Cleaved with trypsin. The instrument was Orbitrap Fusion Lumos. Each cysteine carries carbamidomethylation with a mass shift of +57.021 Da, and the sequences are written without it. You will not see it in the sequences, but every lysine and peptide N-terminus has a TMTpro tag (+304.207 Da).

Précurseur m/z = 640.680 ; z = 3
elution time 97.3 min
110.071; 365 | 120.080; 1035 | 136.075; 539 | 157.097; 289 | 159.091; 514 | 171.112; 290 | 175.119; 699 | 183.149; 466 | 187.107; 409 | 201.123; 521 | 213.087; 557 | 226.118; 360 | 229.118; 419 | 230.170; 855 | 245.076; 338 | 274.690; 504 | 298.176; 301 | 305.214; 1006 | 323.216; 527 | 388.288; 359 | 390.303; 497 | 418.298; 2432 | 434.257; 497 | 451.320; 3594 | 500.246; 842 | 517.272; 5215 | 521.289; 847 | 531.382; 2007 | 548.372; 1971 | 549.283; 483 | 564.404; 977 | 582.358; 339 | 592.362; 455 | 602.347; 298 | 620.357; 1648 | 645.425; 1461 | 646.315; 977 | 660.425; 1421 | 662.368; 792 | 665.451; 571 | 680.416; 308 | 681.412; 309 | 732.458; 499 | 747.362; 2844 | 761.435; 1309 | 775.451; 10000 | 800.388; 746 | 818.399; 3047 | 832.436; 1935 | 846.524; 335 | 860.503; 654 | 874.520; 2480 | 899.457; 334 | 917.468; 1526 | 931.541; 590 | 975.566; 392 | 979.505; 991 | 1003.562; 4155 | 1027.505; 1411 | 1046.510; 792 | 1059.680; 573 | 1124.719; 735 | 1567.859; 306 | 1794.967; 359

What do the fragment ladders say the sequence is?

Precursor (3+) at m/z 640.680: neutral mass 1919.018 Da.

y ions: C-terminus first, starting mass water plus a proton (19.018):
y1 175.119: +156.101 = R
y ion 517.272: +342.153 = residues not identified by this step
y ion 646.315: +129.043 = E
y ion 747.362: +101.047 = T
y ion 818.399: +71.037 = A
y ion 917.468: +99.069 = V
y ion 1046.510: +129.042 = E
End of the y ladder to MH+: 873.52 = residues not identified by this step

b ions in order from the N-terminus, measured from a proton (1.007):
b1 418.298: +417.291 = L/I with the terminal +304.21
b2 531.382: +113.084 = L/I
b3 660.425: +129.043 = E
b4 775.451: +115.026 = D
b5 874.520: +99.069 = V
b6 1003.562: +129.042 = E

That gives LLEDVEVATE<342.153>R; these steps do not settle the rest. L is written for L/I.

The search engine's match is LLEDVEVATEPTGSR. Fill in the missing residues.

The gap of 342.153 is PTGS, calculated 342.154.
The peptide's calculated mass is 1919.017 Da.

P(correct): 0.99
Peak assignments: 775.451 b4, 517.272 y5, 1003.562 b6, 818.399 y8, 747.362 y7, 874.520 b5, 418.298 b1, 531.382 b2, 917.468 y9, 660.425 b3, 305.214 tag ion, 646.315 y6, 500.246 y5-NH3, 1046.510 y10, 800.388 y8-H2O, 175.119 y1, 201.123 int(VE-CO), 390.303 a1, 229.118 int(VE), 975.566 a6, 245.076 int(ED), 846.524 a5, 899.457 y9-H2O, 171.112 int(VA)
Looks chimeric with: ESVPDFPLSPPK, 3+, precursor 641.04. Ions: 451.320 y1, 521.289 b2, 548.372 y2, 620.357 b3, 645.425 y3, 732.458 y4, 832.436 b5, 979.505 b6